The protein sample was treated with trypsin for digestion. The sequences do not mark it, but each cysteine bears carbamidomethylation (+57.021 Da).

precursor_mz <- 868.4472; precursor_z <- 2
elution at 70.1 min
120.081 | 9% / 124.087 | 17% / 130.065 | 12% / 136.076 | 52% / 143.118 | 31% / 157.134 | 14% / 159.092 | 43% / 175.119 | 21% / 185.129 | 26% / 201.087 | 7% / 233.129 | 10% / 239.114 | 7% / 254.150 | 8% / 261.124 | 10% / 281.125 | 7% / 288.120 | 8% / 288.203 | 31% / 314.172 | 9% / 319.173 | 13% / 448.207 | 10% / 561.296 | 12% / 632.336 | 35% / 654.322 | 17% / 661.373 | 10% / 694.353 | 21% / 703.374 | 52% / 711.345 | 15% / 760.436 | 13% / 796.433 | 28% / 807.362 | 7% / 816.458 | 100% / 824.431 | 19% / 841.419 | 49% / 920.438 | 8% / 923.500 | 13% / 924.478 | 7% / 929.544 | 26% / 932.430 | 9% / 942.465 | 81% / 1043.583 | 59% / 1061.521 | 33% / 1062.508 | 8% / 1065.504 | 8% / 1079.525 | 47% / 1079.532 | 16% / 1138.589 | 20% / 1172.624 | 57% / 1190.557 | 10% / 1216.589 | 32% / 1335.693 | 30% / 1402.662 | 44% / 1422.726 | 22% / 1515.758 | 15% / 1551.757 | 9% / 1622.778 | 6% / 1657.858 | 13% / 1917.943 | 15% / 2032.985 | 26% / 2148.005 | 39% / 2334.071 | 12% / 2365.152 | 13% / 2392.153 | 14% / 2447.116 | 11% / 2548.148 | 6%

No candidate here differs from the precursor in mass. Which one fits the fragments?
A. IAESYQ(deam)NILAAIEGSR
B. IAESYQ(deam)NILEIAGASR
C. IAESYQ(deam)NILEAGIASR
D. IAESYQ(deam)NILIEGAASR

Select A (IAESYQ(deam)NILAAIEGSR). The matched b and y ions number 16 for A, 14 for B, 14 for C and 14 for D.

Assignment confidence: confident, 99%
What each peak is: y1 = 175.119 | y3 = 319.173 | y5 = 561.296 | y6 = 632.336 | y7 = 703.374 | y8 = 816.458 | y9 = 929.544 | y10 = 1043.583 | y11 = 1172.624 | y12 = 1335.693 | y13 = 1422.726 | y14 = 1551.757 | b2 = 185.129 | b3 = 314.172 | b7 = 807.362 | b8 = 920.438 | a2 = 157.134 | internal-AES = 288.120 | Imm-Y = 136.076